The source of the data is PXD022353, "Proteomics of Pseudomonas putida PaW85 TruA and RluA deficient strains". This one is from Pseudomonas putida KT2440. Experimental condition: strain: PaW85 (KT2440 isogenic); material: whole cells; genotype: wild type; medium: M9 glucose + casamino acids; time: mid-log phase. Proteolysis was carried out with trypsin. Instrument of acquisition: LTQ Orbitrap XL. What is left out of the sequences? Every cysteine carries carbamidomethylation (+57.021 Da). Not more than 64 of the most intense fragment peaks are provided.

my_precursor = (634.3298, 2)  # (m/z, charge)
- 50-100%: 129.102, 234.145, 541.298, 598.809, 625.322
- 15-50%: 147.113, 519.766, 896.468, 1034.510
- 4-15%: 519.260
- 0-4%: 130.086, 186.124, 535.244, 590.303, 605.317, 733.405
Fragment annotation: y1 +K = 147.113, y2 +S = 234.145, y5 +EIE = 605.317, y6 +K = 733.405, y7 +Y = 896.468, y9++ +GK = 541.298, y10++ +N(+0.98) = 598.809, b5 = 535.244, b9 = 1034.510, y1-H2O = 129.102, y1-NH3 = 130.086, y10-NH3++ = 590.303, p-H2O++ = 625.322, internal GK = 186.124
Matches:
1. AN(+0.98)GKYKEIESK [near certain]
Elemental formula: C55H90N14O20
Monoisotopic mass: 1266.6456 Da
Explained intensity: 96%
Cleavages seen: 7 of 10
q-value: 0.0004
Organism: Pseudomonas putida
Stretches of unproven order: G3-K4, E7-E9